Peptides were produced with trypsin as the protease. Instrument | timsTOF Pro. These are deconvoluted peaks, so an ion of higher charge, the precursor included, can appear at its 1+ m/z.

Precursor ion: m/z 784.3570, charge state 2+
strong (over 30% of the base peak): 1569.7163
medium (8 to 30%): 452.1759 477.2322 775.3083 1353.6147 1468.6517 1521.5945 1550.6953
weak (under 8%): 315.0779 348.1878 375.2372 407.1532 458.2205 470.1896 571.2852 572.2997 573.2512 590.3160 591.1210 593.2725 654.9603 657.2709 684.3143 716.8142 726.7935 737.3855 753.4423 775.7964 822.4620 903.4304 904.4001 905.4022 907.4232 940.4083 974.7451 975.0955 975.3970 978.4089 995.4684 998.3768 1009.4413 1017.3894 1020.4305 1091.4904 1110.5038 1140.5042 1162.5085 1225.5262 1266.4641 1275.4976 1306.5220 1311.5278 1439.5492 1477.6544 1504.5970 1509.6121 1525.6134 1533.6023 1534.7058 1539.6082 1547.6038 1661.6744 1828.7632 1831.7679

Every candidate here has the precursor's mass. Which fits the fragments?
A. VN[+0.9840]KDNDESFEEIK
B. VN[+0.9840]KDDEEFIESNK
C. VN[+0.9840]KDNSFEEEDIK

B = VN[+0.9840]KDDEEFIESNK.

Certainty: 0.99
Fragment assignments: 348.1878 = y3 | 458.2205 = b4 | 477.2322 = y4 | 572.2997 = y5-H2O | 573.2512 = b5 | 590.3160 = y5 | 737.3855 = y6 | 978.4089 = b8 | 995.4684 = y8 | 1091.4904 = b9 | 1110.5038 = y9 | 1225.5262 = y10 | 1353.6147 = y11 | 1468.6517 = y12